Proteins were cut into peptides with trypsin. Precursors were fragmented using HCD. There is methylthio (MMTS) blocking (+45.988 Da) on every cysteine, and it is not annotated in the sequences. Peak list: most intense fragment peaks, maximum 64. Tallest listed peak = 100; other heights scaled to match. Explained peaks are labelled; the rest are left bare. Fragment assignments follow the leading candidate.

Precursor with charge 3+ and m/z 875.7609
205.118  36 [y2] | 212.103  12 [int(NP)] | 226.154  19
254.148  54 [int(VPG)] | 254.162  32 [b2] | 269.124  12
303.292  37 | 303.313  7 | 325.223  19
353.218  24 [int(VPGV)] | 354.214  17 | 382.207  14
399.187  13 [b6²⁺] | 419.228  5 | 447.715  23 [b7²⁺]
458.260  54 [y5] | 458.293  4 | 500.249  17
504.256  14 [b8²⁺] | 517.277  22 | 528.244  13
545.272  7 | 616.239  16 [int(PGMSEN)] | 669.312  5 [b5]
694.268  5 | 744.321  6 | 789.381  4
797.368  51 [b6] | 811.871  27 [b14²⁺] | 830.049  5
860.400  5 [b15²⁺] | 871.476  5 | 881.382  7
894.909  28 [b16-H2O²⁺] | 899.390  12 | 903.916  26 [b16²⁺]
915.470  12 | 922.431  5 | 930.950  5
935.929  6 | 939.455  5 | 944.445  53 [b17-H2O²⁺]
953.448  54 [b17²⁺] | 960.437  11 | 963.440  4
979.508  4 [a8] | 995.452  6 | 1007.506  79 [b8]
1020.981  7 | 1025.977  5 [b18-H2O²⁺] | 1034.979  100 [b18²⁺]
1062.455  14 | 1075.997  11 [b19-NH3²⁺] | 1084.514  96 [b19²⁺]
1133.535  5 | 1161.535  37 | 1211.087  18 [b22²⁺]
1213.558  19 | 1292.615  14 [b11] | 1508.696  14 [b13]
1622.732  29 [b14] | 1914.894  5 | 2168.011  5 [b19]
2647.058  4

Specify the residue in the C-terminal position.
S = serine.

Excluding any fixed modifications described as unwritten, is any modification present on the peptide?
The answer is no.

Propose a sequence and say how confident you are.
RPHDYQPLPGMSENPSVYVPGVVS (99%)

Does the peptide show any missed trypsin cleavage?
No missed sites.

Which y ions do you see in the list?
y2 and y5.